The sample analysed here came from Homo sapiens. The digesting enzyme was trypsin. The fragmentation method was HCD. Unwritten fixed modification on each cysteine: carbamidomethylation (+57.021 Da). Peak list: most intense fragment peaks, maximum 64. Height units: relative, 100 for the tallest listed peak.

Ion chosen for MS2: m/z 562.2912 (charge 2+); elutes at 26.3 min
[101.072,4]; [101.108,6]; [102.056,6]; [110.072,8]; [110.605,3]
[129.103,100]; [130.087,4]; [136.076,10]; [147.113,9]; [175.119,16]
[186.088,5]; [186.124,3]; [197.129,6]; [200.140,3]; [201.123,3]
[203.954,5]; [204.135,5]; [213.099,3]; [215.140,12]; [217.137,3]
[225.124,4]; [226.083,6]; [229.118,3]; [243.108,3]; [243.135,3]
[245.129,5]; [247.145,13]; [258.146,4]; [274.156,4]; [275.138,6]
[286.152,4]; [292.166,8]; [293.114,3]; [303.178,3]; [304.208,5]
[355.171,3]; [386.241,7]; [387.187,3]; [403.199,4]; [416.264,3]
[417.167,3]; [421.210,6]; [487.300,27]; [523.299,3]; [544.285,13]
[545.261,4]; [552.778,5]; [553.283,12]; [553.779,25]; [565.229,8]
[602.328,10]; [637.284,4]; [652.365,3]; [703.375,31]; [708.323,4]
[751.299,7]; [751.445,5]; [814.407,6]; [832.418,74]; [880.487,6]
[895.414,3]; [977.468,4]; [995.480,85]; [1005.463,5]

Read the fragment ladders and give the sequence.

The precursor m/z of 562.2912 at charge 2+ translates to a neutral mass of 1122.568 Da.

Series: y; read from: C-terminus; start: water plus a proton (19.018):
y1 175.119: +156.101 = R
y2 303.178: +128.059 = Q
y3 416.264: +113.086 = L/I
y4 487.300: +71.036 = A
y5 602.328: +115.028 = D
y6 703.375: +101.047 = T
y7 832.418: +129.043 = E
y8 995.480: +163.062 = Y
Subtracting the last y ion from MH+: 128.10 = K

b ladder, starting at 1.007 for a proton, read from the N-terminus:
b2 292.166: +291.159 = maybe K + Y; order not shown
b3 421.210: +129.044 = E
b5 637.284: +216.074 = maybe D + T, or E + S; order not shown
b6 708.323: +71.039 = A
Remainder from the last b ion to MH+ minus water: 397.24 = an open gap

With a calculated mass of 1122.567 Da, KYETDAIQR is the matched peptide. The masses do not tell L from I, so that choice is not read from the ladders.

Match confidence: high
Labelled peaks:
995.480,y8
832.418,y7
703.375,y6
487.300,y4
553.779,p-NH3^2+
175.119,y1
553.283,p-H2O^2+
602.328,y5
136.076,imm. Y
292.166,b2
102.056,imm. E
814.407,y7-H2O
101.108,a1
275.138,b2-NH3
421.210,b3
286.152,y2-NH3
274.156,b2-H2O
708.323,b6
403.199,b3-H2O
101.072,imm. Q
977.468,y8-H2O
637.284,b5
303.178,y2
416.264,y3
293.114,YE internal